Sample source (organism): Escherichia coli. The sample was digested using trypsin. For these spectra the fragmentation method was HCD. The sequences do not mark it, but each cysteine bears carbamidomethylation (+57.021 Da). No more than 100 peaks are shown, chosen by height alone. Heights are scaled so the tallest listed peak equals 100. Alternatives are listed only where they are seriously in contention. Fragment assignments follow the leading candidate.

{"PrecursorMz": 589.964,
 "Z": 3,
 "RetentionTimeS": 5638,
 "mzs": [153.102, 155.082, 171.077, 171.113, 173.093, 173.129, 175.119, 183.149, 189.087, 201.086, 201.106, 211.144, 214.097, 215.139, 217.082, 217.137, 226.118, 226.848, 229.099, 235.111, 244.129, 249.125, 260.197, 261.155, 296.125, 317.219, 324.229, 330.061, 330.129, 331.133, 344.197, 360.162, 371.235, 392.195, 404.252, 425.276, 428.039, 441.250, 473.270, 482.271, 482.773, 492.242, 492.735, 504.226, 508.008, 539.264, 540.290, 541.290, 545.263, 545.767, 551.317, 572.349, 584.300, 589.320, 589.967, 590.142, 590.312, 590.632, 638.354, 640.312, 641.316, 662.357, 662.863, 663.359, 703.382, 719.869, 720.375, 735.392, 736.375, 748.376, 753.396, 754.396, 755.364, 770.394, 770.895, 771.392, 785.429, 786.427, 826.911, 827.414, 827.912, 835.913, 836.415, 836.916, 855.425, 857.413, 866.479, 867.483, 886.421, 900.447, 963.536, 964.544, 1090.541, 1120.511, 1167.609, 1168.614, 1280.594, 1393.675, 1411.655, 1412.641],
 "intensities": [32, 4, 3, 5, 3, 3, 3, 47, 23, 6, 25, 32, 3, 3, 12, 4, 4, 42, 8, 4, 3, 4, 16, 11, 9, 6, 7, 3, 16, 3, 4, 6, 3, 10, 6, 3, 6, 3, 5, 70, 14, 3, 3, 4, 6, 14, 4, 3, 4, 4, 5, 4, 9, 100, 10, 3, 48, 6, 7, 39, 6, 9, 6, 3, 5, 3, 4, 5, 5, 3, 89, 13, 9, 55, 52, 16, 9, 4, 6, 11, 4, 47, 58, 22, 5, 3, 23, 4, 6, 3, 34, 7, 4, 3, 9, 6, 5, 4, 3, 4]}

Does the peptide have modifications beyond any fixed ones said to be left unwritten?
No, nothing to report.

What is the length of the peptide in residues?
It has 16 residues.

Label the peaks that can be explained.
201.106 (a2); 229.099 (b2); 260.197 (y2); 317.219 (y3); 404.252 (y4); 492.242 (b9++); 504.226 (internal MTDR); 551.317 (y5); 584.300 (y11++); 589.967 (prec+++); 638.354 (y6); 662.357 (y12++); 662.863 (y12++ 13C); 663.359 (y12++ 13C2); 719.869 (y13++); 720.375 (y13++ 13C); 755.364 (b7); 770.394 (y14++); 770.895 (y14++ 13C); 771.392 (y14++ 13C2); 785.429 (y7); 786.427 (y7 13C); 826.911 (y15-H2O++); 827.414 (y15-NH3++); 827.912 (y15-NH3++ 13C); 835.913 (y15++); 836.415 (y15++ 13C); 836.916 (y15++ 13C2); 900.447 (y8); 1167.609 (y11); 1168.614 (y11 13C)

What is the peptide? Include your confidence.
PMTDRPGLDFSFSGLK (0.99)

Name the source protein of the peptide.
tRNA N6-adenosine threonylcarbamoyltransferase (tsaD, Q8XBK3), residues 200 to 215.

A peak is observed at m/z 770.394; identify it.
m/z: 770.394 | Ion: y14++ | Description: the last 14 residues (TDRPGLDFSFSGLK), charge 2+

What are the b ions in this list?
b2, b7 and b9.